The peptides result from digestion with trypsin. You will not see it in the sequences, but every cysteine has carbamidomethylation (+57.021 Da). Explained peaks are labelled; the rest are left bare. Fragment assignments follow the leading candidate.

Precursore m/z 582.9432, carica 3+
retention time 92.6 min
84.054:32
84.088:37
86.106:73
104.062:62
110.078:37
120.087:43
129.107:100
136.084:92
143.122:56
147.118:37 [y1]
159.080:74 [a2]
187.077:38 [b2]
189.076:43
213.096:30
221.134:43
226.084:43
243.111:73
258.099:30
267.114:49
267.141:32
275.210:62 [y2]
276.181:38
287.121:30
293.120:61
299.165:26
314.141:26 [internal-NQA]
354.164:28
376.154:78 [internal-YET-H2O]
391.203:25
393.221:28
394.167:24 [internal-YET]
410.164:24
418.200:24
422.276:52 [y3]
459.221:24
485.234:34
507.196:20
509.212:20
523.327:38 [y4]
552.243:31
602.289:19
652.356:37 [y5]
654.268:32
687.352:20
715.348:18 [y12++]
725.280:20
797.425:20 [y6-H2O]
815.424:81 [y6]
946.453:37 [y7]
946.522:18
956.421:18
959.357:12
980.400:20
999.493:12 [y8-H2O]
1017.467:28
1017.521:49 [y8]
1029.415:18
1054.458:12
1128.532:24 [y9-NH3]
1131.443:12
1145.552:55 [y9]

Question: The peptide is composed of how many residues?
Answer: Residue count: 15.

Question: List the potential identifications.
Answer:
1) DAMGLNQAMYETFKK: 99%

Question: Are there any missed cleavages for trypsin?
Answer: The peptide has 1, after K14.

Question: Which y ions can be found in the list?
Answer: y1, y2, y3, y4, y5, y6, y7, y8, y9 and y12.

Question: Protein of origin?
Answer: Alpha/beta hydrolase (EC547_00280, A0AB37V2P7, Helicobacter pylori), residues 153 to 167 (not unique: other genes encoding it, 13).

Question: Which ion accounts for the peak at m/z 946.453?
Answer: m/z 946.453 corresponds to y7, i.e. the last 7 residues (MYETFKK), charge 1+.